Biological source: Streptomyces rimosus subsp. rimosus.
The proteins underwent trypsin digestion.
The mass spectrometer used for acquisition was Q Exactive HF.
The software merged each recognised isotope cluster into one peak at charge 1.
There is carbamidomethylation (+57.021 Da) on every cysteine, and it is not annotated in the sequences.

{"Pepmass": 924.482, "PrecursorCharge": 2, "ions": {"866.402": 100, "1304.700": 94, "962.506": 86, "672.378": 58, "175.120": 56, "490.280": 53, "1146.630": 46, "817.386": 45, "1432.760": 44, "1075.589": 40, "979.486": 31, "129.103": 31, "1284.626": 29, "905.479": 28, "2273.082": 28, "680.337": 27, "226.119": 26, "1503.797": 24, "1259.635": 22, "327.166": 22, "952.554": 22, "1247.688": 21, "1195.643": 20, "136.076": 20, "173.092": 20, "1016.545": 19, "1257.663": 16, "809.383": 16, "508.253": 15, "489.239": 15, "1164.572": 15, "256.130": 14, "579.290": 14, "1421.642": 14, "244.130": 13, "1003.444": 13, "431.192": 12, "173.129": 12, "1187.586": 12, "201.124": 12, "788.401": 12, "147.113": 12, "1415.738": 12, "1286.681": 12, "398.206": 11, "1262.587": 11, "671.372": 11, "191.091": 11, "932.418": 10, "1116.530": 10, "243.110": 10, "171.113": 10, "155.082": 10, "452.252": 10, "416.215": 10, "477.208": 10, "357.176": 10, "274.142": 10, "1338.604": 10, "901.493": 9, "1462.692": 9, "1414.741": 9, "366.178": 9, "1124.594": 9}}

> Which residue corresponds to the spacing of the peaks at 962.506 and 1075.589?
Measured gap 113.083 versus residue mass 113.084: a match to leucine or isoleucine (L/I).

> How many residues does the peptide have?
Peptide length = 19 residues.

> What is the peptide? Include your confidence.
TATAAQGTALGGFLVNAER - firm

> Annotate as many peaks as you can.
155.082 is b2-H2O; 171.113 is int(LG); 173.092 is b2; 175.120 is y1; 226.119 is int(ATA-H2O); 244.130 is int(ATA); 256.130 is b3-H2O; 274.142 is b3; 327.166 is b4-H2O; 398.206 is b5-H2O; 416.215 is b5; 489.239 is y4; 905.479 is y8; 962.506 is y9; 1075.589 is y10; 1146.630 is y11; 1247.688 is y12; 1286.681 is y13-H2O; 1304.700 is y13; 1414.741 is y14-H2O; 1415.738 is y14-NH3; 1432.760 is y14; 1503.797 is y15